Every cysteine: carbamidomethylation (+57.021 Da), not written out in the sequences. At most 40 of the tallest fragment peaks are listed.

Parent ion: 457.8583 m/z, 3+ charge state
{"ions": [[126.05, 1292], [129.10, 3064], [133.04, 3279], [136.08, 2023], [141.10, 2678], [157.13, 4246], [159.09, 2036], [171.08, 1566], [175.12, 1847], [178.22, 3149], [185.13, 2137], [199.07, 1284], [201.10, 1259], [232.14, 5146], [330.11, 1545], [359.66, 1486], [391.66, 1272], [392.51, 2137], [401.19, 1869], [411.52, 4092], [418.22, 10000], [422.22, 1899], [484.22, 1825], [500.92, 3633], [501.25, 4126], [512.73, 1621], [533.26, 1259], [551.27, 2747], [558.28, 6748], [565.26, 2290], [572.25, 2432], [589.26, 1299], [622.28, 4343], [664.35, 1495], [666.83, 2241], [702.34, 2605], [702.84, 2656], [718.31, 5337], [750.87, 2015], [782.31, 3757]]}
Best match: ESMK[GG]CGM[Oxidation]WGR, probability 99%
Modifications: a diglycine remnant of ubiquitin on K4 and oxidation on M7; Formula: C54H86N18O18S3; Calculated mass: 1370.5530 Da; Precursor error: +0.1 ppm; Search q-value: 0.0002
Peaks accounted for: 133.04 Imm-C(cam), 159.09 Imm-W, 175.12 y1, 199.07 b2-H2O, 201.10 y3-NH3 2+, 232.14 y2, 330.11 b3-H2O, 359.66 y6-CH4SO 2+, 391.66 y6 2+, 401.19 y3-NH3, 418.22 y3, 512.73 y7 2+, 558.28 y5-CH4SO, 565.26 y4, 572.25 b4-H2O, 622.28 y5, 718.31 y6-CH4SO, 782.31 y6

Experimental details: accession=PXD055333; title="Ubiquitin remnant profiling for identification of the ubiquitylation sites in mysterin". The sample originates from Homo sapiens. Conditions of this sample: strain: HEK293T; material: cells; genotype: mysterin RZ finger mutant (H4509A) overexpression; extract: K-ε-GG ubiquitin remnant peptide enrichment. The proteins had been digested by trypsin. For these measurements the instrument was Orbitrap Fusion Lumos and fragmentation was done by HCD.